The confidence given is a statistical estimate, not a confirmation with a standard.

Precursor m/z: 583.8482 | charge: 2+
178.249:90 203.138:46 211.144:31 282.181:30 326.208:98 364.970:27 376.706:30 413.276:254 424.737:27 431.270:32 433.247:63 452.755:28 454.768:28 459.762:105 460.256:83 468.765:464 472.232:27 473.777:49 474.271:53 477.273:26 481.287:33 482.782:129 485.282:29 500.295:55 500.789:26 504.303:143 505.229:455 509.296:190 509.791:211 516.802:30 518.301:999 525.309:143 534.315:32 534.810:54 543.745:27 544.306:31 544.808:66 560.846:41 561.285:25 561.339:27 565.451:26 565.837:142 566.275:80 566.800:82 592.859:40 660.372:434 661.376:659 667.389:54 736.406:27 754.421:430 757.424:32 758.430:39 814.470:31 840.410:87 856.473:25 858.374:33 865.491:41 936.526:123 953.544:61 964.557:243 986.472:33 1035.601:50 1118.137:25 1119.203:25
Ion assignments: 203.138 is y2, 413.276 is y4, 814.470 is y8, 534.315 is y10^2, 667.389 is b6, 754.421 is b7, 964.557 is b9, 482.782 is b9^2, 1035.601 is b10, 518.301 is b10^2, 953.544 is y9-17, 477.273 is y9-17^2, 525.309 is y10-18^2, 736.406 is b7-18, 473.777 is b9-18^2, 474.271 is b9-17^2, 509.296 is b10-18^2, 509.791 is b10-17^2, 211.144 is internal-PL, 282.181 is internal-PLA, 481.287 is internal-PRLN
Rank 1: VPRLNSSPLAL
Match probability: 99%
Other candidates: none close
Modified residues: none
Chemical formula: C52H91N15O15
Matched intensity: 44%
Backbone bonds with an ion: 6 of 10
Protein match: Signal peptide peptidase-like 2B (SPPL2B, Q8TCT7)
Position in protein: 399-409
Order taken from the database: P2-R3, L4-S6, P8-L9

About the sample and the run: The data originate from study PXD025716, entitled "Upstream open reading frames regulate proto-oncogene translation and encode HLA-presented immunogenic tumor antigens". Sampled organism(s): Homo sapiens. No protease was used to prepare these peptides. Fragment ions were generated by CID.